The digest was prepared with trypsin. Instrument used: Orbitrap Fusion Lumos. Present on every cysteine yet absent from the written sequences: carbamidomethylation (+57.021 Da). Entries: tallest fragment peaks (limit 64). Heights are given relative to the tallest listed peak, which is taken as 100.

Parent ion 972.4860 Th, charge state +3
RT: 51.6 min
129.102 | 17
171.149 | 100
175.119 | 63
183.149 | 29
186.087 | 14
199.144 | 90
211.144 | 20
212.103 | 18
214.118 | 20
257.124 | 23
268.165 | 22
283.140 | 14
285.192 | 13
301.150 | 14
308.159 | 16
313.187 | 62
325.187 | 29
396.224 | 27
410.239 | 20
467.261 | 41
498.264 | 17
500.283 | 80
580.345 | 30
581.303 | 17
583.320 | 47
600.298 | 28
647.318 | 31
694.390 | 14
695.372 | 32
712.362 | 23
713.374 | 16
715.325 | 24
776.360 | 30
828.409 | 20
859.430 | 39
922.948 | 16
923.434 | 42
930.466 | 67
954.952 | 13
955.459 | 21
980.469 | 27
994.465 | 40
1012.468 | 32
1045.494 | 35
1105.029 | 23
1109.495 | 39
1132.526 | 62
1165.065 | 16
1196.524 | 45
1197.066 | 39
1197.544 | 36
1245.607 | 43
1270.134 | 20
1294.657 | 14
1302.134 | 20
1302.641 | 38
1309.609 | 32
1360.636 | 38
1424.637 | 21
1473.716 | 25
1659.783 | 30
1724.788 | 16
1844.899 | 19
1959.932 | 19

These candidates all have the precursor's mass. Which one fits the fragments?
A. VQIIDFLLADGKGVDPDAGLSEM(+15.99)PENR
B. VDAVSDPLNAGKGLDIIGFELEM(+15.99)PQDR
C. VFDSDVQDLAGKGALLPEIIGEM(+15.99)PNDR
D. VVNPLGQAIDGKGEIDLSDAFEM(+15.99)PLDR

D: VVNPLGQAIDGKGEIDLSDAFEM(+15.99)PLDR.

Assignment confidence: 0.99
Peak annotations: y1 = 175.119, y4 = 500.283, y5 = 647.318, y6 = 776.360, y7 = 923.434, y8 = 994.465, y9 = 1109.495, y10 = 1196.524, y11 = 1309.609, y12 = 1424.637, y17++ = 954.952, y18++ = 1012.468, y22++ = 1197.066, y24++ = 1302.134, b2 = 199.144, b3 = 313.187, b4 = 410.239, b6 = 580.345, y5-CH4SO = 583.320, y6-CH4SO = 712.362, y7-CH4SO = 859.430, y8-CH4SO = 930.466, y9-CH4SO = 1045.494, y10-CH4SO = 1132.526, y11-CH4SO = 1245.607, y12-CH4SO = 1360.636, y13-CH4SO = 1473.716, y15-CH4SO = 1659.783, y17-CH4SO = 1844.899, y18-CH4SO = 1959.932, y18-CH4SO++ = 980.469, y22-CH4SO++ = 1165.065, y24-CH4SO++ = 1270.134, a2 = 171.149, a3 = 285.192, internal PL-CO = 183.149, internal GQ = 186.087, internal PL = 211.144, internal NP = 212.103, internal VN = 214.118, internal GQA = 257.124, internal PLG = 268.165, internal DGK = 301.150, internal NPL = 325.187, internal PLGQ = 396.224, internal PLGQA = 467.261, y17++ M+1 = 955.459, y24++ M+1 = 1302.641